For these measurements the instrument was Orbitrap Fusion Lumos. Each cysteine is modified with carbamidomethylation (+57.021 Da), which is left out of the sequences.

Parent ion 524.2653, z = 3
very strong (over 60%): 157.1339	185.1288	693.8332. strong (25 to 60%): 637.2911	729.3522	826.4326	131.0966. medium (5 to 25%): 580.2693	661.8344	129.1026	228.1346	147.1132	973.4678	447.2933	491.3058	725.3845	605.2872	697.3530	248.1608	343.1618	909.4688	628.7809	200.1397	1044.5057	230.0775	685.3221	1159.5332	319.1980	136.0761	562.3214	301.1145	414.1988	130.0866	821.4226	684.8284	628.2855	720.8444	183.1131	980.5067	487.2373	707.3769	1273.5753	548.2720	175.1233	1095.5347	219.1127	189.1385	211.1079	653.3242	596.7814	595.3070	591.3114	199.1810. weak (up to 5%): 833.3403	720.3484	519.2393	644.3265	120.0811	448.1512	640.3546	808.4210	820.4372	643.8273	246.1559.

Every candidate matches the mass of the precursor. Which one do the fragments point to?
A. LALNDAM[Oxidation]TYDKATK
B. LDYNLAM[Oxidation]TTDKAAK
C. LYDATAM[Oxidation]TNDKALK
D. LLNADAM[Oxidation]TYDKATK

Option A: LALNDAM[Oxidation]TYDKATK. Matched b and y ions: 17 for A, 2 for B, 2 for C and 13 for D.

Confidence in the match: 99%
Interpreted peaks:
147.1132: y1
248.1608: y2
319.1980: y3
447.2933: y4
562.3214: y5
725.3845: y6
826.4326: y7
973.4678: y8
487.2373: y8^2
1044.5057: y9
1159.5332: y10
580.2693: y10^2
1273.5753: y11
637.2911: y11^2
693.8332: y12^2
729.3522: y13^2
185.1288: b2
129.1026: y1-H2O
130.0866: y1-NH3
707.3769: y6-H2O
808.4210: y7-H2O
909.4688: y8-CH4SO
980.5067: y9-CH4SO
1095.5347: y10-CH4SO
548.2720: y10-CH4SO^2
605.2872: y11-CH4SO^2
628.2855: y11-H2O^2
628.7809: y11-NH3^2
661.8344: y12-CH4SO^2
684.8284: y12-H2O^2
685.3221: y12-NH3^2
697.3530: y13-CH4SO^2
720.3484: y13-H2O^2
720.8444: y13-NH3^2
157.1339: a2
200.1397: internal KA
228.1346: internal LN
230.0775: internal ND
301.1145: internal NDA
343.1618: internal LND
414.1988: internal ALND
448.1512: internal NDAM[Oxidation]
136.0761: immonium Y